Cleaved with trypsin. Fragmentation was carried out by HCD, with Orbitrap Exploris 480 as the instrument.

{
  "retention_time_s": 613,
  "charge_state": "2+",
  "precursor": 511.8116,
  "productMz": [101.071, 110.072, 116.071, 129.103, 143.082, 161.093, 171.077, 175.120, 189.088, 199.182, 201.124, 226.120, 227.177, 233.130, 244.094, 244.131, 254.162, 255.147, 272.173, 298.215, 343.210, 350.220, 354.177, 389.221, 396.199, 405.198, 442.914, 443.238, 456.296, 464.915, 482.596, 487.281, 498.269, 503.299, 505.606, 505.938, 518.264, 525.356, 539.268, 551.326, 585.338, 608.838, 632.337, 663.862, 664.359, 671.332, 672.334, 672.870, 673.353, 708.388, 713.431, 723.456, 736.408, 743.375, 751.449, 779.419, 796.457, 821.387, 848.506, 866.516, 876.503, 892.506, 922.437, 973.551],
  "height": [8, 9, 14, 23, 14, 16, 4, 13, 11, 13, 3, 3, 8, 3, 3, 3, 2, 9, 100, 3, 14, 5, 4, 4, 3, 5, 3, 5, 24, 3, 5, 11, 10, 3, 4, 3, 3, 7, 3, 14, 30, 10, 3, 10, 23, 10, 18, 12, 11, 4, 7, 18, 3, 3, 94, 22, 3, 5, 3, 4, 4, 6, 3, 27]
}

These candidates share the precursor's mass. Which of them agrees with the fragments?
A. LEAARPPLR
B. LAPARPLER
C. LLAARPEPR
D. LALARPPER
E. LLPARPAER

Choice C, LLAARPEPR. Matched b and y ions: 2 for A, 2 for B, 9 for C, 5 for D and 4 for E.

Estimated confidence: almost certain
Matched peaks:
143.082: AA internal
175.120: y1
199.182: a2
227.177: b2
254.162: y2-18
255.147: y2-17
272.173: y2
298.215: b3
498.269: y4
503.299: precursor-17(2+)
525.356: b5
708.388: y6-17
723.456: a7
751.449: b7
779.419: y7-17
796.457: y7
848.506: b8
892.506: y8-17
Likely interfering peptide: STQDKPYKEIAPR (3+, m/z 511.61): b2 189.088, y3 343.210, y4 456.296, y5 585.338, y6 713.431, y7 876.503, y8 973.551